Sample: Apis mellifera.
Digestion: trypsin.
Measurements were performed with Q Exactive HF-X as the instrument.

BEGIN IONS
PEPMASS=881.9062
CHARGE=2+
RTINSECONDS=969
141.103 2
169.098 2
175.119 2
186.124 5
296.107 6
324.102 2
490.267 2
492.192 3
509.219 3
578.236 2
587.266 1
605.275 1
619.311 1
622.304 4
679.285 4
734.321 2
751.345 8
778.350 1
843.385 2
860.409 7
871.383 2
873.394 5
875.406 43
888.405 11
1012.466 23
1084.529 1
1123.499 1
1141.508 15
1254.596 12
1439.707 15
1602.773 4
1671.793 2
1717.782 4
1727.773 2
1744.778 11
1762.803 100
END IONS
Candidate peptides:
* C(cam)YK(cam)LEHPVTGC(cam)GER, probability 90%
Modified residues: carbamidomethylation on C1, carbamidomethylation on K3 and carbamidomethylation on C11
Molecular formula: C73H115N23O24S2
Monoisotopic mass: 1761.7927 Da
Matched intensity: 89%
Bond coverage: 10 of 13
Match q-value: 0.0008
Stretches of unproven order: G10-E13
Matched peaks:
* 175.119 = y1+
* 578.236 = y5+
* 679.285 = y6+
* 778.350 = y7+
* 875.406 = y8+
* 1012.466 = y9+
* 1141.508 = y10+
* 1254.596 = y11+
* 1439.707 = y12+
* 1602.773 = y13+
* 324.102 = b2+
* 509.219 = b3+
* 622.304 = b4+
* 751.345 = b5+
* 888.405 = b6+
* 1084.529 = b8+
* 1123.499 = y10-H2O+
* 492.192 = b3-NH3+
* 605.275 = b4-NH3+
* 734.321 = b5-NH3+
* 871.383 = b6-NH3+
* 296.107 = a2+
* 860.409 = a6+
* 873.394 = precursor-NH3++
* 1762.803 = precursor+